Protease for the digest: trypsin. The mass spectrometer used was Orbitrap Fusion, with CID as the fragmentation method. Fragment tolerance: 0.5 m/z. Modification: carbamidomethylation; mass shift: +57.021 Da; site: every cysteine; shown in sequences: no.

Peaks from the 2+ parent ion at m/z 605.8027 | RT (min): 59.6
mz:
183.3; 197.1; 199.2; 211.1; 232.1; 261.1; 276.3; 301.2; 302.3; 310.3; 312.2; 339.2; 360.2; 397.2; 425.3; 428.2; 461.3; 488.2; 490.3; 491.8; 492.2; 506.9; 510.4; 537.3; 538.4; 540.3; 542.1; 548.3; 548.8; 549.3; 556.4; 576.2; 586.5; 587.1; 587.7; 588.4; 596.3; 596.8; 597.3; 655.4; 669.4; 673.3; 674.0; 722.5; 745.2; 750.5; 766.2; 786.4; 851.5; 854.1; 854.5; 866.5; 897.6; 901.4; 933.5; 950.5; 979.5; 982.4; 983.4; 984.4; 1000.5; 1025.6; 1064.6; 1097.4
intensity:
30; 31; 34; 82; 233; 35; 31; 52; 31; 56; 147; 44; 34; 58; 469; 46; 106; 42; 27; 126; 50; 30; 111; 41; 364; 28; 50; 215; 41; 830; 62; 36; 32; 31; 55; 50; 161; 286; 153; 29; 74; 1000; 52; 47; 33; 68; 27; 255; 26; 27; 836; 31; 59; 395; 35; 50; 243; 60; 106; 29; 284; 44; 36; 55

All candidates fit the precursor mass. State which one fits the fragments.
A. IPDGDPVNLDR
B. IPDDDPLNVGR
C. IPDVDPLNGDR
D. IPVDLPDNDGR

D

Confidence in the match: confident, 99%
Assignments:
183.3	a2
211.1	b2
232.1	y2
310.3	b3
397.2	a4
425.3	b4
461.3	y4
491.8	y9-H2O 2+
510.4	a5
538.4	b5
549.3	y10 2+
576.2	y5
596.8	precursor-H2O 2+
655.4	y6-H2O
673.3	y6
722.5	a7
750.5	b7
786.4	y7
901.4	y8
979.5	b9
982.4	y9-H2O
983.4	y9-NH3
984.4	y9-NH3 13C
1000.5	y9